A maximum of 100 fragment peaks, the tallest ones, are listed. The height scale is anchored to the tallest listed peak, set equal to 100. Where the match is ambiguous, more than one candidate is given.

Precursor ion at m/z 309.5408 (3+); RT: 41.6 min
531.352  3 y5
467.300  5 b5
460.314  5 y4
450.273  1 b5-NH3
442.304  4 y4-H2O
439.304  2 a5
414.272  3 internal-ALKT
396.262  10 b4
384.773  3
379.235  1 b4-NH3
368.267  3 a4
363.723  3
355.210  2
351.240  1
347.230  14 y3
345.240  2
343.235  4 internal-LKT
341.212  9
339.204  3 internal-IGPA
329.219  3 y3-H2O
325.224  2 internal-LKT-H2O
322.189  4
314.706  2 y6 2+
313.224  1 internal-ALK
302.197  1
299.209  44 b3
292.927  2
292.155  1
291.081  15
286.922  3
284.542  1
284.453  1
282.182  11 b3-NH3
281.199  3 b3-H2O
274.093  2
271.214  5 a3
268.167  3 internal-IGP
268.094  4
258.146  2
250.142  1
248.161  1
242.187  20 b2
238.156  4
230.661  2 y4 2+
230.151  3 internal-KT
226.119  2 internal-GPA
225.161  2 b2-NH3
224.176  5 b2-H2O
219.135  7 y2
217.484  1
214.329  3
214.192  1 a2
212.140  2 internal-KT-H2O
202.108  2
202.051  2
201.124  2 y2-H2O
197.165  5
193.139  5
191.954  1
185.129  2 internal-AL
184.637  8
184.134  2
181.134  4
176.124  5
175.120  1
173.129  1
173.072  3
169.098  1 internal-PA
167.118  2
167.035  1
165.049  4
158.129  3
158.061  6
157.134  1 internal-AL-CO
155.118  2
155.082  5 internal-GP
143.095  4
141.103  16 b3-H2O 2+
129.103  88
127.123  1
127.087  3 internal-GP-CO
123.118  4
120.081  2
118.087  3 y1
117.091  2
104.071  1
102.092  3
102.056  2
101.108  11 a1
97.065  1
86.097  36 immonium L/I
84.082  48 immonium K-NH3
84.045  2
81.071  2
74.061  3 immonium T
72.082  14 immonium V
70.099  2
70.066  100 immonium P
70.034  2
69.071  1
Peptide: KIGPALKTV (confidence 0.90); alternatively KLGPALKLS (confidence 0.10)
More than one sequence is compatible with the scan.
Elemental formula: C43H79N11O11
Calculated mass: 925.5961 Da
Error: +4.9 ppm
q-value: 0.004
Protein match: Serine/threonine-protein kinase SMG1 (SMG1, Q96Q15)
Measured neutral mass: 925.601 Da
Residues the ladder does not order: K1-I2

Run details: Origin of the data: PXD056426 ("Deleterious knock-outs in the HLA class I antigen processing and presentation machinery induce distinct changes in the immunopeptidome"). The specimen is from Homo sapiens. The sample: strain: HAP1; material: cultured cells; extract: HLA class I immunopeptides (W6/32 immunoprecipitation). These peptides were analyzed without prior protease digestion. MS/MS on Q Exactive HF, fragmentation by HCD.